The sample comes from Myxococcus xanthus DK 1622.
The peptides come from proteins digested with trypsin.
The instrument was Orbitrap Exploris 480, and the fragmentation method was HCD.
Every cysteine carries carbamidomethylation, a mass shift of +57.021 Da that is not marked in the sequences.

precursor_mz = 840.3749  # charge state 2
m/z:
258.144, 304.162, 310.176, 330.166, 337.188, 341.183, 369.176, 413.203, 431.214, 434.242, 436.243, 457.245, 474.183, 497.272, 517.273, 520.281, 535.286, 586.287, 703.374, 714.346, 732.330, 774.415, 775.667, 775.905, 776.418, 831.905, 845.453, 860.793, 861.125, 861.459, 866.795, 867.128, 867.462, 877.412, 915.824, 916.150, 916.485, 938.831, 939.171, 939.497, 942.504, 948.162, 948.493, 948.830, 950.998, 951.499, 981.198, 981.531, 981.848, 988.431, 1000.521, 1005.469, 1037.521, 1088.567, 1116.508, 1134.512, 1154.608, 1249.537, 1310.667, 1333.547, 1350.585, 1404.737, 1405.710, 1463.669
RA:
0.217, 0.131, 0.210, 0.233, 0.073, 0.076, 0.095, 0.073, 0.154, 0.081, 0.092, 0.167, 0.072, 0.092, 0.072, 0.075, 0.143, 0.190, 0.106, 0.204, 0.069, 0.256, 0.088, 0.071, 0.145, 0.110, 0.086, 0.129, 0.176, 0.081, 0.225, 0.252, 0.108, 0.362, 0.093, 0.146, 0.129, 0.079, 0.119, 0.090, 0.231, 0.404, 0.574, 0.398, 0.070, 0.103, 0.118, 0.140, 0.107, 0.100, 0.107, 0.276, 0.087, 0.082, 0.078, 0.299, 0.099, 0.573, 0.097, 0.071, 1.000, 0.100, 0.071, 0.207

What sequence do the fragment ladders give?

The precursor m/z of 840.3749 at charge 2+ translates to a neutral mass of 1678.735 Da.

y ladder (C-terminus first), start = water + proton (19.018):
y2 310.176: +291.158 = possibly K + Y
y3 457.245: +147.069 = F
y4 586.287: +129.042 = E
y5 714.346: +128.059 = Q
y6 877.412: +163.066 = Y
y7 1005.469: +128.057 = Q
y8 1134.512: +129.043 = E
y9 1249.537: +115.025 = D
y10 1350.585: +101.048 = T
y11 1463.669: +113.084 = L/I
Mass difference, last y ion to MH+: 216.07 = possibly D + T, or E + S

b series (read from the N-terminus; start 1.007, a proton):
b ion 330.166: +329.159 = residues left unassigned
b ion 431.214: +101.048 = T

Partial sequence: (216.07 Da)LTDEQYQEF(291.158 Da). Any L could be I.

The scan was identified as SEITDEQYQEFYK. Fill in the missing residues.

216.07 Da is SE, whose residues add up to 216.075.
291.158 Da is YK, whose residues add up to 291.158.
Calculated mass 1678.736 Da; observed 1678.735 Da.

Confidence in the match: firm
Annotation: 310.18 y2, 457.25 y3, 586.29 y4, 714.35 y5, 877.41 y6, 1005.47 y7, 1134.51 y8, 1249.54 y9, 1350.59 y10, 1463.67 y11, 330.17 b3, 431.21 b4, 1116.51 y8-H2O, 1333.55 y10-NH3, 413.20 b4-H2O, 474.18 internal TDEQ